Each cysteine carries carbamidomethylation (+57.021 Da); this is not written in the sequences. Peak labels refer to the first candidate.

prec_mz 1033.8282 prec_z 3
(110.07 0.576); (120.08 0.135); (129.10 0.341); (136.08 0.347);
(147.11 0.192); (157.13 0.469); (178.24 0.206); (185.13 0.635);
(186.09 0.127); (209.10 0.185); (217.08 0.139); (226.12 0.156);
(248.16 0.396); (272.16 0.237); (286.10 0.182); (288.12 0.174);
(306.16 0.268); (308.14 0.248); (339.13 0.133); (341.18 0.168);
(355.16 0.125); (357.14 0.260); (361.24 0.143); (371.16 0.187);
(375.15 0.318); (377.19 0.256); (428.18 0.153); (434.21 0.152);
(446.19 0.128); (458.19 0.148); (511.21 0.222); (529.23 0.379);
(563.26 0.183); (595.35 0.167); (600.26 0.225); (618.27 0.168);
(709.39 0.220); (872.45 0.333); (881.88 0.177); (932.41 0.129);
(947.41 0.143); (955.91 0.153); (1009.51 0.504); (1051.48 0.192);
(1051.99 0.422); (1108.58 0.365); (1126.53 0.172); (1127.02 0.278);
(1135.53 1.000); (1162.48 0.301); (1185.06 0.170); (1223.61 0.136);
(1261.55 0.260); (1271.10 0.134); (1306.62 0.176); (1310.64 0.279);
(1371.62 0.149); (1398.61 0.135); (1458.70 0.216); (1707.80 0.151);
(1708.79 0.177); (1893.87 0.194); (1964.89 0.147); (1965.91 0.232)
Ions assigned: 147.11 -> y1 +K, 248.16 -> y2 +T, 361.24 -> y3 +I, 595.35 -> y5 +SF, 709.39 -> y6 +N, 872.45 -> y7 +Y, 1009.51 -> y8 +H, 1108.58 -> y9 +V, 1223.61 -> y10 +D, 1310.64 -> y11 +S, 1707.80 -> y14 +SYF, 1893.87 -> y16 +GE, 1964.89 -> y17 +A, 1051.48 -> y18++ +H, 1135.53 -> y20++ +PA, 1185.06 -> y21++ +V, 1271.10 -> y23++ +TA, 1306.62 -> y24++ +A, 185.13 -> b2 +IA, 272.16 -> b3 +S, 129.10 -> y1-H2O, 1126.53 -> y20-H2O++, 1127.02 -> y20-NH3++, 341.18 -> b4-H2O, 157.13 -> a2, 209.10 -> int AH, 217.08 -> int SE, 288.12 -> int SEA, 306.16 -> int PAH, 375.15 -> int ASSE, 377.19 -> int PAHA, 434.21 -> int PAHAG, 563.26 -> int PAHAGE, 110.07 -> immonium H, 120.08 -> immonium F, 136.08 -> immonium Y, 1051.99 -> y18++ isotope, 1708.79 -> y14 isotope, 1965.91 -> y17 isotope
Candidates, best first:
  IASSEATAVPAHAGESYFSDVHYNSFITK (confidence 0.99)
PTMs: none | Calculated mass: 3098.4621 Da | Precursor error: +0.2 ppm | Explained intensity: 70% | Bond coverage: 20 of 28 | Species: Prevotella intermedia

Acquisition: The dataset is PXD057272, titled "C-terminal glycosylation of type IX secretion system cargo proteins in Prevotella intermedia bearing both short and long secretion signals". Material from Prevotella intermedia ATCC 25611 = DSM 20706 was analysed. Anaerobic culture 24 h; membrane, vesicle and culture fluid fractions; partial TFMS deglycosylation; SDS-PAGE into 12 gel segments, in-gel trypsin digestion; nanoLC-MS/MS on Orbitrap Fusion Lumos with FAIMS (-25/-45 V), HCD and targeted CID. Sample details: strain: ATCC 25611; medium: brain-heart infusion and tryptic soy broth with hemin, vitamin K and cysteine; time: 24 h growth. Enzyme used for proteolysis: trypsin. What were the spectra measured on? Orbitrap Fusion Lumos.